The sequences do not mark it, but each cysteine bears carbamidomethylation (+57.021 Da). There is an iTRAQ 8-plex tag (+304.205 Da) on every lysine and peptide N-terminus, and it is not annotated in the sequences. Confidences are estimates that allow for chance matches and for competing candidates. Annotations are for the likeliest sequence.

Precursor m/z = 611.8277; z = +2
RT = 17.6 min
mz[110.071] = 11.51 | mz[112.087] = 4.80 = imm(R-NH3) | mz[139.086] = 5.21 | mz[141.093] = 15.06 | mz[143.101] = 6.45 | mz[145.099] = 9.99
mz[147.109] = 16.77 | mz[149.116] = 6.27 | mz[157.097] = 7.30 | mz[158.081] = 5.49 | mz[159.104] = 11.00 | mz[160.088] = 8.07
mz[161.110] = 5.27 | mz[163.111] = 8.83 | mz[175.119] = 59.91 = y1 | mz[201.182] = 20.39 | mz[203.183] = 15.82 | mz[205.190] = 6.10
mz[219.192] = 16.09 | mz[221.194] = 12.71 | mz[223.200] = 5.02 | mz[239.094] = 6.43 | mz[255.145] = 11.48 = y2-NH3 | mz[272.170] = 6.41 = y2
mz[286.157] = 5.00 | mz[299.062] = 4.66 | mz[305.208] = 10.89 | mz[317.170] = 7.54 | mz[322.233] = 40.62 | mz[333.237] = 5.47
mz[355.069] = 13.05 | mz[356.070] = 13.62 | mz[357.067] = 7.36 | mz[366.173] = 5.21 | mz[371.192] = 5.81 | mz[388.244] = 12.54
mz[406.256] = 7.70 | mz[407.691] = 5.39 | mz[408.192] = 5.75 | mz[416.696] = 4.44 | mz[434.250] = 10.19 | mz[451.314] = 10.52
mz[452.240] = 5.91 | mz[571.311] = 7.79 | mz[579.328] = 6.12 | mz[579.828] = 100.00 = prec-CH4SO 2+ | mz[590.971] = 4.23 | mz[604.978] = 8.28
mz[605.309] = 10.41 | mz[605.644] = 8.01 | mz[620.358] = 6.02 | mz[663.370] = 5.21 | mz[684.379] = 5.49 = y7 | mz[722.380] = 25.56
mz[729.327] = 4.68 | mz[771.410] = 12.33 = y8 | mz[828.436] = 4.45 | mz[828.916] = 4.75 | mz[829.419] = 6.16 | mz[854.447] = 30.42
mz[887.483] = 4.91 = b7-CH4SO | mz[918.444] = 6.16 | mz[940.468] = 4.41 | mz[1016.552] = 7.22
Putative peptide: M(ox)SGGNLAPR 0.90
Formula: C43[13C]7H87N16[15N]O16S | Monoisotopic mass: 1221.6443 Da | Precursor mass error: -2.8 ppm | Share of listed intensity explained: 28% | Backbone bonds with an ion: 4 of 8 | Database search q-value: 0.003 | Precursor neutral mass: 1221.641 Da | Order taken from the database: G3-A7

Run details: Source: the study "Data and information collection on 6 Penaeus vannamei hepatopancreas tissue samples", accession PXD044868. Organism: Penaeus vannamei. Sample details: material: hepatopancreas; treatment: white spot syndrome virus infection; time: 12 h post infection. Proteolysis: trypsin. Measured on Q Exactive HF.